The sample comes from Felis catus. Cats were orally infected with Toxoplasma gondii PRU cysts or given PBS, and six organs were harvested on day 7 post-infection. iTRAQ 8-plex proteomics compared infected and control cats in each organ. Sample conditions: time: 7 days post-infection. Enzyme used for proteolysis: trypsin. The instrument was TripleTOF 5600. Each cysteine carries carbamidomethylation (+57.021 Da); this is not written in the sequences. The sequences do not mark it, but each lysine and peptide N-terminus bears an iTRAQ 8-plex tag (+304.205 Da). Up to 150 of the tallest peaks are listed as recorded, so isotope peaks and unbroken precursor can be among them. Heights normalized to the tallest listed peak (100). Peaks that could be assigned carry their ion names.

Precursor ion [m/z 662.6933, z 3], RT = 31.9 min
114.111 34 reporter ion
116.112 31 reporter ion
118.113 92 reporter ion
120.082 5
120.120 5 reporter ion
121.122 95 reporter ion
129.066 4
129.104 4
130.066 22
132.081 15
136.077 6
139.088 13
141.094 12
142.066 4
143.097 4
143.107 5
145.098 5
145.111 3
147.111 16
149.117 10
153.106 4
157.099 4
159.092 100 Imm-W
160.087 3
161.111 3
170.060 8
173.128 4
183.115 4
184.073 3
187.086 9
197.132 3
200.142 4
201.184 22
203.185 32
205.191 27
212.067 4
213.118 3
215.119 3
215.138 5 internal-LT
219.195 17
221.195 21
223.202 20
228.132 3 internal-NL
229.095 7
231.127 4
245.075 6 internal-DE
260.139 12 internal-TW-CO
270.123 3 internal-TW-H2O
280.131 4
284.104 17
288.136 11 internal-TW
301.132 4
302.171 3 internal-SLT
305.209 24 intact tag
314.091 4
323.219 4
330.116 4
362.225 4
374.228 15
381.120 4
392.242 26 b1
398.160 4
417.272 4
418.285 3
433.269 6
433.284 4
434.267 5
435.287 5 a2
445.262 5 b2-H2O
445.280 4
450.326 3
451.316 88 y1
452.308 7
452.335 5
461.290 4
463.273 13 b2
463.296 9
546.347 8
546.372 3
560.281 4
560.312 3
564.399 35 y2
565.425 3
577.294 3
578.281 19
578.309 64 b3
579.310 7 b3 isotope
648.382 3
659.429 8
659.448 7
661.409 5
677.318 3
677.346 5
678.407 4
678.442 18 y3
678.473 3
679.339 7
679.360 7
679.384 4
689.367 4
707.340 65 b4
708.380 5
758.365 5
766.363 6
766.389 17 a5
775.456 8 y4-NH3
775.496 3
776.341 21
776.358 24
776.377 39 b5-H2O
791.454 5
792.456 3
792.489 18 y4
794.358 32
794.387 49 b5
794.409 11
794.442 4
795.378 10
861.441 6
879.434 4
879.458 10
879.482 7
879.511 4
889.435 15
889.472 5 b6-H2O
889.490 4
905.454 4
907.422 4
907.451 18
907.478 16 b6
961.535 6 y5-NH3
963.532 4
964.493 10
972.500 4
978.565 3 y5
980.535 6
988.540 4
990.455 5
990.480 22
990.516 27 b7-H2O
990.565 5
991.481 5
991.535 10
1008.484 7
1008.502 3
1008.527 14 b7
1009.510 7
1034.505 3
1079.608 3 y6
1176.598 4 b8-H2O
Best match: SADESLTWNNLK
Confidence: near certain
Runners-up: none
Modifications: only the fixed ones; Precursor error: -5.0 ppm; Intensity explained: 53%; Neutral mass: 1985.058 Da; Order not shown by the fragments: none